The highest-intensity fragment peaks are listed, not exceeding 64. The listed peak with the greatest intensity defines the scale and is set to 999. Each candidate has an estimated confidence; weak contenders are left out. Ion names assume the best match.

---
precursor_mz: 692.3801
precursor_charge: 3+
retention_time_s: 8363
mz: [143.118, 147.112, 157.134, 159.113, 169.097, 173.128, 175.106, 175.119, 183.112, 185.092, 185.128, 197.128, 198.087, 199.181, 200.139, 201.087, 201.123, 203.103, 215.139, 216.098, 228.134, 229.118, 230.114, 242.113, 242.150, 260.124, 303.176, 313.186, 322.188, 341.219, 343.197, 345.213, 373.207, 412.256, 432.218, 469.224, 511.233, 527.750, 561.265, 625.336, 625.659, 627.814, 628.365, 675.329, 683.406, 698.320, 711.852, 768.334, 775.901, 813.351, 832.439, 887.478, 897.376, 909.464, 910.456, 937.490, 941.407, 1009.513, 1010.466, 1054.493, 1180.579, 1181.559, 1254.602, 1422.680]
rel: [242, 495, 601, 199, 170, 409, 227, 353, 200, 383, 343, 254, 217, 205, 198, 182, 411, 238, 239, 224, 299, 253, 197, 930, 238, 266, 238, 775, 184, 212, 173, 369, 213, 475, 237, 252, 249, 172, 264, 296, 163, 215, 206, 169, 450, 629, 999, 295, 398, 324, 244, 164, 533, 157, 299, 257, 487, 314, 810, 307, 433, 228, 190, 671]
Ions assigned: 175.119 y1 | 303.176 y2 | 432.218 y3 | 561.265 y4 | 698.320 y5 | 813.351 y6 | 941.407 y7 | 1054.493 y8 | 527.750 y8++ | 1254.602 y10 | 627.814 y10++ | 1422.680 y12 | 711.852 y12++ | 775.901 y13++ | 832.439 y14++ | 185.128 b2 | 313.186 b3 | 412.256 b4 | 937.490 y16-NH3++ | 157.134 a2 | 341.219 IQV internal
What it could be:
1) AIQVIKPASILQDHEEQR [99%]
Modifications: none
Chemical formula: C90H151N27O29
Monoisotopic mass: 2074.1171 Da
Error: +0.7 ppm
Bonds covered: 14 of 17
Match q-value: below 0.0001
Neutral mass: 2074.118 Da

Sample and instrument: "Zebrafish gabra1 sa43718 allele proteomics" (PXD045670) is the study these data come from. The specimen is from Danio rerio. Recorded for this sample: material: whole brain homogenate. The proteins underwent trypsin digestion. The peptides were measured on Q Exactive.